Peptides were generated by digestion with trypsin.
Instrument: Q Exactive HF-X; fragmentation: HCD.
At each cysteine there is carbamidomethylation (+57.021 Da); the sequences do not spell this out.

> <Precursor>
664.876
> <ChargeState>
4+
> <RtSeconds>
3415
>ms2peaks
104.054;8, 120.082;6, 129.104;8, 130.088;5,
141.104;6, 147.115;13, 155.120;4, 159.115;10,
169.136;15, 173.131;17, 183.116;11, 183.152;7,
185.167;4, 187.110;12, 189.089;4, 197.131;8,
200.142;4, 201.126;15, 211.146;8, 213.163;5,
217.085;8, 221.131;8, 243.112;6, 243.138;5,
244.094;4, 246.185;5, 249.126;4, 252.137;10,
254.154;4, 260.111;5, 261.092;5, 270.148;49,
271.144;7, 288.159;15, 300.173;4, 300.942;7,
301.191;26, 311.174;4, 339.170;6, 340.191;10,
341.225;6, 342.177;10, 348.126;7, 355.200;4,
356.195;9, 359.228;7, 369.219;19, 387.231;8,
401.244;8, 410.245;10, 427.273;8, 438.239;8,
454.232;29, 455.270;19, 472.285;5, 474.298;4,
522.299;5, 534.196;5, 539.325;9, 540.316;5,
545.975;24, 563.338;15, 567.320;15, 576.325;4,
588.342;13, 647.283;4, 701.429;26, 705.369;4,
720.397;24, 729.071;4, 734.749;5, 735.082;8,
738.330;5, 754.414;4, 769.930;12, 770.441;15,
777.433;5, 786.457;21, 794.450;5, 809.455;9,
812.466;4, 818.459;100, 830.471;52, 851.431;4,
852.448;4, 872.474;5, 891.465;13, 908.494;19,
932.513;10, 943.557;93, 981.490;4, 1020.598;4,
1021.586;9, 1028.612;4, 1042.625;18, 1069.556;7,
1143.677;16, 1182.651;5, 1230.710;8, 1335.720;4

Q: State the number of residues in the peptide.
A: A total of 25 residues.

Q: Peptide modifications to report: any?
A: Yes: oxidation on M21.

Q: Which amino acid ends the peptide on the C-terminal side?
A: K, that is, lysine.

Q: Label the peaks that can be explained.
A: 104.054 imm M; 129.104 a2; 130.088 y1-NH3; 147.115 y1; 187.110 y2-NH3; 243.112 int(GNA); 254.154 int(PVG); 271.144 b3; 301.191 y3; 340.191 int(PLE); 342.177 b4; 355.200 int(PVGT); 356.195 int(GNAL); 427.273 a5; 438.239 b5-NH3; 454.232 int(PLEN); 455.270 b5; 545.975 y15^3+; 567.320 int(PLENI); 576.325 y5; 705.369 y6; 720.397 y13^2+; 734.749 y20^3+; 735.082 y20^3+ iso1; 769.930 y14^2+; 777.433 b8-NH3; 794.450 b8; 809.455 y15-H2O^2+; 818.459 y7; 891.465 b9-NH3; 908.494 b9; 932.513 y8; 1021.586 b10; 1069.556 y9; 1182.651 y10

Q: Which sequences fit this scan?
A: VGNALPLENIPVGTVIHNIEM[Oxidation]KPGK (prob. 0.99)
Likely co-fragmented peptide: VSTVLELNDLVK (2+, m/z 665.39): 246.185 y2; 288.159 b3; 387.231 b4; 474.298 y4; 588.342 y5; 701.429 y6; 830.471 y7; 943.557 y8; 1042.625 y9; 1143.677 y10; 1230.710 y11